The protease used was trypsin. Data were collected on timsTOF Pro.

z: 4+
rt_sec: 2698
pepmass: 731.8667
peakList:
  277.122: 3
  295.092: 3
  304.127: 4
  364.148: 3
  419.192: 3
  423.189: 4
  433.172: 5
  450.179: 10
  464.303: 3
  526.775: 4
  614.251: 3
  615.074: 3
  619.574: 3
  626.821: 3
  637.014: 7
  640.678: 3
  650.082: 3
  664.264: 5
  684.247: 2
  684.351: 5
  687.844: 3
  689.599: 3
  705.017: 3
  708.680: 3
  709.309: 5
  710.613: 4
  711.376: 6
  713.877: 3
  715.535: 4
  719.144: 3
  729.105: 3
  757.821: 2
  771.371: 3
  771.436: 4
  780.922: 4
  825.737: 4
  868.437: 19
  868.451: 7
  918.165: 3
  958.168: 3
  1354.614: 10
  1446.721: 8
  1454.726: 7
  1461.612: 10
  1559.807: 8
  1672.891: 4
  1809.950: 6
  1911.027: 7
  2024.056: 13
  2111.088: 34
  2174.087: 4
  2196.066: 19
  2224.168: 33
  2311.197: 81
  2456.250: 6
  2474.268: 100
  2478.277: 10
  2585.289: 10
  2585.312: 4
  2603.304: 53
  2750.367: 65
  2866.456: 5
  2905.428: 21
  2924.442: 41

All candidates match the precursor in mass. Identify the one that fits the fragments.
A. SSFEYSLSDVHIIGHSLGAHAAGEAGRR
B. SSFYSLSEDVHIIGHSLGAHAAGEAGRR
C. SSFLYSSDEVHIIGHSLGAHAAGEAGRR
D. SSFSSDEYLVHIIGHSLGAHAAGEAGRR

Answer: A
Matched b and y ions stand at 16 for A, 11 for B, 10 for C and 10 for D.

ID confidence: high
Peak assignments: b3-18 (304.127), internal SFE (364.148), b4-18 (433.172), y11(2+) (526.775), b5 (614.251), y13(2+) (626.821), y19(3+) (637.014), y25(3+) (868.437), y15 (1446.721), y16 (1559.807), y17 (1672.891), y18 (1809.950), y20 (2024.056), y21 (2111.088), y22 (2224.168), y23 (2311.197), y24-18 (2456.250), y24 (2474.268), y25-18 (2585.289), y25 (2603.304), b27 (2750.367), parent (2924.442)